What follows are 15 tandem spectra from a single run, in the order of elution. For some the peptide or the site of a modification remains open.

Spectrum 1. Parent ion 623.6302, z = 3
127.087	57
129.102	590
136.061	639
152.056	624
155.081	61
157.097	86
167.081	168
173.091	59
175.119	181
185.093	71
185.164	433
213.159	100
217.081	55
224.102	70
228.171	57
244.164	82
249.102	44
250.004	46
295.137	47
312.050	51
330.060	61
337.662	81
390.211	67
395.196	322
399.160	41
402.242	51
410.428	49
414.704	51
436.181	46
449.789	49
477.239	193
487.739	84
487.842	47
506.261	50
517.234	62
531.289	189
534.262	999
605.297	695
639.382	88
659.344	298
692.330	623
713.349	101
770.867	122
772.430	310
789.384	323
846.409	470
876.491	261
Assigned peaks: 175.119: y1, 390.211: y4, 477.239: y5, 534.262: y6, 605.297: y7, 692.330: y8, 789.384: y9, 395.196: y9++, 846.409: y10, 213.159: b2, 517.234: y6-NH3, 337.662: y8-H2O++, 414.704: y10-H2O++, 185.164: a2, 127.087: internal GP-CO, 155.081: internal GP, 157.097: internal PS-CO, 167.081: internal PS-H2O, 185.093: internal PS
Likeliest peptide: LVS[+79.9663]SKEDLAGPSAGSGSAR, 50%; LVSS[+79.9663]KEDLAGPSAGSGSAR, 45%
Positional isomers that this scan does not fully resolve.
From protein: Ras-specific guanine nucleotide-releasing factor RalGPS1 (RALGPS1, Q5JS13); Protein's organism: Homo sapiens

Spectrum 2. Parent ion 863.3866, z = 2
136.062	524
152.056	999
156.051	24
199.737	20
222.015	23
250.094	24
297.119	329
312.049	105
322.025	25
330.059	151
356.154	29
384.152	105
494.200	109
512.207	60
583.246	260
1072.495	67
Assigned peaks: 1072.495: y10, 297.119: b3, 384.152: b4, 512.207: b5, 583.246: b6, 494.200: b5-H2O, 356.154: a4
Likeliest peptide: [-17.0265]-QGQSQAASSSSVTS[+79.9663]PIK, 45%; [-17.0265]-QGQSQAASSSS[+79.9663]VTSPIK, 10%; [-17.0265]-QGQSQAAS[+79.9663]SSSVTSPIK, 10%; [-17.0265]-QGQSQAASSS[+79.9663]SVTSPIK, 10%; anything else, 25%
Positional isomers that this scan does not fully resolve.

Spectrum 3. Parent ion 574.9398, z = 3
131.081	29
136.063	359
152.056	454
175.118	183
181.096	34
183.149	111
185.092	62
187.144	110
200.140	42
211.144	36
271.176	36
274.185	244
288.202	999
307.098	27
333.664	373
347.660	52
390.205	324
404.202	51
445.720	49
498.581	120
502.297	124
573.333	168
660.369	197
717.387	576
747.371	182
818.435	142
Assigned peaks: 175.118: y1, 288.202: y2, 502.297: y4, 573.333: y5, 660.369: y6, 717.387: y7, 818.435: y8, 211.144: b2, 271.176: y2-NH3, 183.149: a2, 185.092: internal PS
Likeliest peptide: LPSGSGAAS[+79.9663]PTGSAVDIR, 75%; LPS[+79.9663]GSGAASPTGSAVDIR, 10%; LPSGS[+79.9663]GAASPTGSAVDIR, 5%
Positional isomers that this scan does not fully resolve.
From protein: Neuroblast differentiation-associated protein AHNAK (AHNAK, Q09666); Protein's organism: Homo sapiens

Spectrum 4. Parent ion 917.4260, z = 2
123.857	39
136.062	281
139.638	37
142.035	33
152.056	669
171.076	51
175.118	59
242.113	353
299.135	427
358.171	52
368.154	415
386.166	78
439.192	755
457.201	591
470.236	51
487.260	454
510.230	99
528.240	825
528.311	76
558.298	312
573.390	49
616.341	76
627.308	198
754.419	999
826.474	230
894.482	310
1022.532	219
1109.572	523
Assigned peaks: 175.118: y1, 487.260: y5, 558.298: y6, 754.419: y8, 171.076: b2, 242.113: b3, 299.135: b4, 386.166: b5, 457.201: b6, 528.240: b7, 627.308: b8, 470.236: y5-NH3, 894.482: y10-H3PO4, 1022.532: y12-H3PO4, 1109.572: y13-H3PO4, 368.154: b5-H2O, 439.192: b6-H2O, 510.230: b7-H2O, 358.171: a5
Likeliest peptide: [+42.0106]-AGAGSAAVSGAGT[+79.9663]PVAGPTGR, 99%
Calculated mass: 1832.8418 Da; Precursor mass error: -2.4 ppm; From protein: SNARE-associated protein Snapin (SNAPIN, O95295); Protein's organism: Homo sapiens

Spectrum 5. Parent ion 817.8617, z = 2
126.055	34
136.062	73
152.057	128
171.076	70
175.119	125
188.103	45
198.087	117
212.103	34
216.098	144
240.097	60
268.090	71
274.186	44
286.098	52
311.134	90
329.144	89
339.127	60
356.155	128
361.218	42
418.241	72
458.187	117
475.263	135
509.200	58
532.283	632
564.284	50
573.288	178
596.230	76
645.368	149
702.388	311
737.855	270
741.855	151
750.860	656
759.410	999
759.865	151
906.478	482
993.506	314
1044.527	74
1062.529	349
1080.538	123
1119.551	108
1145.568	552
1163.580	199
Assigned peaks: 175.119: y1, 274.186: y2, 361.218: y3, 418.241: y4, 475.263: y5, 532.283: y6, 645.368: y7, 702.388: y8, 759.410: y9, 906.478: y10, 993.506: y11, 216.098: b2, 1062.529: y12-H3PO4, 1163.580: y13-H3PO4, 198.087: b2-H2O, 356.155: b4-H2O, 458.187: b5-NH3, 188.103: a2
Likeliest peptide: QSSATS[+79.9663]SFGGLGGGSVR, 70%; QSSAT[+79.9663]SSFGGLGGGSVR, 25%
Positional isomers that this scan does not fully resolve.
From protein: Keratin, type I cytoskeletal 19 (KRT19, P08727); Protein's organism: Homo sapiens

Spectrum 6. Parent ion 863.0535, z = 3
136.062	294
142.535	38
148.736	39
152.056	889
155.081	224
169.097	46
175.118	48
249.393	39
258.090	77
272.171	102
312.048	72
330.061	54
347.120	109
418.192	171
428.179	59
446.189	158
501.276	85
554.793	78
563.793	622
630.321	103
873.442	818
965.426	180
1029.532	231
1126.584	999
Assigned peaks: 175.118: y1, 272.171: y2, 501.276: y4, 630.321: y5, 873.442: y8, 1029.532: y10, 1126.584: y11, 563.793: y11++, 347.120: b4, 446.189: b5, 554.793: y11-H2O++, 428.179: b5-H2O, 418.192: a5, 155.081: internal PG, 169.097: internal PA, 258.090: internal PC[+57.0215]
Likeliest peptide: SSGDVPAPC[+57.0215]PS[+79.9663]PSAAPGVGSVEQTPR, 70%; SSGDVPAPC[+57.0215]PSPS[+79.9663]AAPGVGSVEQTPR, 15%
Positional isomers that this scan does not fully resolve.
From protein: Cyclin-dependent kinase inhibitor 1C (CDKN1C, P49918); Protein's organism: Homo sapiens

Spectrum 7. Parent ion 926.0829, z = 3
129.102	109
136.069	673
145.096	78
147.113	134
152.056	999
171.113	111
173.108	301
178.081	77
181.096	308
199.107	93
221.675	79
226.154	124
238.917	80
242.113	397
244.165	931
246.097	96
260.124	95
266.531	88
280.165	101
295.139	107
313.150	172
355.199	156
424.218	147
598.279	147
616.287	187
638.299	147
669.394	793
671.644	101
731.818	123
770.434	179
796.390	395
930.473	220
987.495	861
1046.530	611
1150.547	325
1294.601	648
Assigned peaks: 147.113: y1, 244.165: y2, 669.394: y6, 770.434: y7, 930.473: y8, 987.495: y9, 1150.547: y10, 1294.601: y12, 796.390: y15++, 260.124: b3, 129.102: y1-H2O, 226.154: y2-H2O, 242.113: b3-H2O, 355.199: b4-H2O, 616.287: b7-H3PO4, 145.096: a2, 171.113: internal TP-CO, 181.096: internal TP-H2O, 199.107: internal TP, 295.139: internal PQS-H2O, 313.150: internal PQS
Likeliest peptide: TASISSS[+79.9663]PSEGTPTVGSYGC[+57.0215]TPQSLPK, 55%; TASISS[+79.9663]SPSEGTPTVGSYGC[+57.0215]TPQSLPK, 10%; TASISSSPSEGT[+79.9663]PTVGSYGC[+57.0215]TPQSLPK, 10%; TASISSSPS[+79.9663]EGTPTVGSYGC[+57.0215]TPQSLPK, 5%; anything else, 20%
Positional isomers that this scan does not fully resolve.

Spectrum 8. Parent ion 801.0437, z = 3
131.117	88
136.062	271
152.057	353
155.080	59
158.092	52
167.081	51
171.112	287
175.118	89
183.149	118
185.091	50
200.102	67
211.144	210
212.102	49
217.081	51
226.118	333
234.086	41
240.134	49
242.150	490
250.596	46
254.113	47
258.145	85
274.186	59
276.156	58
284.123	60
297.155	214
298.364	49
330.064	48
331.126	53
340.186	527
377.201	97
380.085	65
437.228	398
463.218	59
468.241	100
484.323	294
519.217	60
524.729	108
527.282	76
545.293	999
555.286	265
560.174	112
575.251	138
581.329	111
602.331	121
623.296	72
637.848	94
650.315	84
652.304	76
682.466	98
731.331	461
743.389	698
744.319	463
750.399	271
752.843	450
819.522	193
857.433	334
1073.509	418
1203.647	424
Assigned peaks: 276.156: y2, 377.201: y3, 545.293: y5, 743.389: y7, 857.433: y8, 1073.509: y10, 242.150: b2, 581.329: b5, 258.145: y2-H2O, 527.282: y5-H2O, 331.126: internal SEN, 340.186: internal PLE, 380.085: internal PDS[+79.9663], 468.241: internal QPLE
Likeliest peptide: IQPLEPDS[+79.9663]PTGLSENPTPATEK, 75%; IQPLEPDSPT[+79.9663]GLSENPTPATEK, 15%
Positional isomers that this scan does not fully resolve.
From protein: Zinc finger and BTB domain-containing protein 21 (ZBTB21, Q9ULJ3); Protein's organism: Homo sapiens

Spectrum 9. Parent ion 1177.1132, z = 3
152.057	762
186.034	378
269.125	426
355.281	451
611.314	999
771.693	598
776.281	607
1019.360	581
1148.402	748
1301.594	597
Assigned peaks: 776.281: y6, 1019.360: y8, 1148.402: y9, 269.125: b4-H3PO4, 611.314: b8-H3PO4
Likeliest peptide: GAS[+79.9663]AATGIPLESDEDSNDNDNDIENENC[+57.0215]MHTN, 40%; GASAAT[+79.9663]GIPLESDEDSNDNDNDIENENC[+57.0215]MHTN, 10%; GASAATGIPLES[+79.9663]DEDSNDNDNDIENENC[+57.0215]MHTN, 5%; anything else, 45%
Positional isomers that this scan does not fully resolve.

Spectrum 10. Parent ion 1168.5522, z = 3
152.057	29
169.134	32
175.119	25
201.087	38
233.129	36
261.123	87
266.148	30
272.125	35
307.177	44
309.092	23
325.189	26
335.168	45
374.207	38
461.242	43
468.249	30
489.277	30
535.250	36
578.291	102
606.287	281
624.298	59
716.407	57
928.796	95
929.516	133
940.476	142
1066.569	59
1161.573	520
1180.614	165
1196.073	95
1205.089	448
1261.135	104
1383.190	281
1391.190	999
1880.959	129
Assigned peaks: 175.119: y1, 489.277: y4, 716.407: y6, 929.516: y8, 1066.569: y9, 1180.614: y10, 1880.959: y18, 1161.573: y22++, 1205.089: y23++, 201.087: b2, 272.125: b3, 1196.073: y23-H2O++, 1383.190: y26-NH3++, 624.298: b7-H3PO4, 233.129: internal PY-CO, 261.123: internal PY, 374.207: internal PYL, 461.242: internal PYLS
Likeliest peptide: AEASS[+79.9663]PVPYLSPETNPASSTSAVNHNVNLTNVR, 70%; AEAS[+79.9663]SPVPYLSPETNPASSTSAVNHNVNLTNVR, 20%; anything else, 10%
Positional isomers that this scan does not fully resolve.
From protein: Tight junction protein 1 (TJP1, Q07157); Protein's organism: Homo sapiens

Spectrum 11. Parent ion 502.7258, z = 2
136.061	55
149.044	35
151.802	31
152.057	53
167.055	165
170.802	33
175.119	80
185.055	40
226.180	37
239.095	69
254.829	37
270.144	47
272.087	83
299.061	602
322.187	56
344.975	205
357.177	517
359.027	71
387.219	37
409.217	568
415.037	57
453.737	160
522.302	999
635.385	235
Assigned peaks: 175.119: y1, 322.187: y2, 409.217: y3, 522.302: y4, 635.385: y5, 185.055: b2-H3PO4, 272.087: b3-H3PO4, 453.737: p-H3PO4++
Likeliest peptide: S[+79.9663]DSLLSFR, 85%; SDS[+79.9663]LLSFR, 10%
Positional isomers that this scan does not fully resolve.
Calculated mass: 1003.4376 Da; Precursor mass error: -0.5 ppm; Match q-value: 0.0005; From protein: Cdc42 effector protein 1 (CDC42EP1, Q00587); Protein's organism: Homo sapiens

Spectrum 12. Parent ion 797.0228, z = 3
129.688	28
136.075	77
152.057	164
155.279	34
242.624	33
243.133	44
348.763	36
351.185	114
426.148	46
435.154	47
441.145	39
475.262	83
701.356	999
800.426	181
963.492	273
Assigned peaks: 475.262: y4, 701.356: y6, 351.185: y6++, 800.426: y7, 963.492: y8, 243.133: internal IE, 136.075: immonium Y
Likeliest peptide: QNSATES[+79.9663]ADSIEIYVPEAQTR, 15%; QNSATESADS[+79.9663]IEIYVPEAQTR, 15%; QNS[+79.9663]ATESADSIEIYVPEAQTR, 15%; QNSAT[+79.9663]ESADSIEIYVPEAQTR, 10%; anything else, 45%
Positional isomers that this scan does not fully resolve.

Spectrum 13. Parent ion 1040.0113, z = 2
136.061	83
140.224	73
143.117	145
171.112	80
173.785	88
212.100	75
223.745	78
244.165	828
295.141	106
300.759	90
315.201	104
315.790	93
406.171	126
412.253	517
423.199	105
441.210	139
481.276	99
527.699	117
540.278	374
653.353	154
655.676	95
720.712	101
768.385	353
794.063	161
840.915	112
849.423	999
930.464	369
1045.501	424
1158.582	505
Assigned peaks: 244.165: y2, 315.201: y3, 412.253: y4, 171.112: b2, 481.276: y5-H3PO4, 930.464: y10-H3PO4, 1045.501: y11-H3PO4, 1158.582: y12-H3PO4, 849.423: y18-H3PO4++, 143.117: a2, 441.210: internal PGGTQ, 540.278: internal PGGTQV
Likeliest peptide: GLLPGGTQVLDGTSGFS[+79.9663]PAPK, 85%; anything else, 15%
Calculated mass: 2078.0085 Da; Precursor mass error: -0.2 ppm; From protein: Cyclin-L2 (CCNL2, Q96S94); Protein's organism: Homo sapiens

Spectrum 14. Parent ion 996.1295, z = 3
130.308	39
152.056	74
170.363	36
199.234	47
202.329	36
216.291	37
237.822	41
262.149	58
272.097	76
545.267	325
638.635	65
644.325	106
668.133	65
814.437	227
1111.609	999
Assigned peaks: 262.149: y2, 545.267: y5, 644.325: y6, 814.437: y8, 1111.609: y11
Likeliest peptide: SY[+79.9663]VSEPELATLSGDM[+15.9949]AQPSLGLVGPESR, 25%; S[+79.9663]YVSEPELATLSGDM[+15.9949]AQPSLGLVGPESR, 10%; SYVS[+79.9663]EPELATLSGDM[+15.9949]AQPSLGLVGPESR, 10%; SYVSEPELATLS[+79.9663]GDM[+15.9949]AQPSLGLVGPESR, 5%; anything else, 50%
Positional isomers that this scan does not fully resolve.

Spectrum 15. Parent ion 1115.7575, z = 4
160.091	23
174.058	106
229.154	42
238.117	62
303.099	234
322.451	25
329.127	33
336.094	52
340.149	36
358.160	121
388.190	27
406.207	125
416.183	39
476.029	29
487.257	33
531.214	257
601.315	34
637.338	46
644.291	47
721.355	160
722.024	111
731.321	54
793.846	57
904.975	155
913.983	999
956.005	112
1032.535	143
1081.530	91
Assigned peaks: 601.315: y5, 913.983: y17++, 1081.530: y20++, 721.355: y20+++, 174.058: b1, 303.099: b2, 416.183: b3, 531.214: b4, 644.291: b5, 731.321: b6, 229.154: y2-NH3, 904.975: y17-H2O++, 1032.535: y20-H3PO4++, 388.190: a3, 329.127: internal C[+57.0215]PA, 336.094: internal PGT[+79.9663], 340.149: internal ELD-H2O, 358.160: internal ELD
Likeliest peptide: [+42.0106]-MELDLSPPHLSSS[+79.9663]PEDLC[+57.0215]PAPGT[+79.9663]PPGTPRPPDTPLPEEVK, 20%; [+42.0106]-MELDLSPPHLSSS[+79.9663]PEDLC[+57.0215]PAPGTPPGTPRPPDT[+79.9663]PLPEEVK, 10%; [+42.0106]-MELDLSPPHLSSS[+79.9663]PEDLC[+57.0215]PAPGTPPGT[+79.9663]PRPPDTPLPEEVK, 5%; [+42.0106]-MELDLSPPHLSS[+79.9663]SPEDLC[+57.0215]PAPGT[+79.9663]PPGTPRPPDTPLPEEVK, 5%; anything else, 60%
Positional isomers that this scan does not fully resolve.

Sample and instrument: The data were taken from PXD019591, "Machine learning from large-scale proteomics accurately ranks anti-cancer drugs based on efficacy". Sample from Homo sapiens. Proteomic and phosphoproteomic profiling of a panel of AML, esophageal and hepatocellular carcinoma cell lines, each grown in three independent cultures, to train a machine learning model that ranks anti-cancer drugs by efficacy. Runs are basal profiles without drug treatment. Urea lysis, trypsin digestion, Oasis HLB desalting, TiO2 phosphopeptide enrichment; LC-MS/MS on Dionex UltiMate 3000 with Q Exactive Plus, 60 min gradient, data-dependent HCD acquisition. Conditions of this sample: material: cancer cell line. Proteins were digested with trypsin. Acquisition was done on Q Exactive Plus.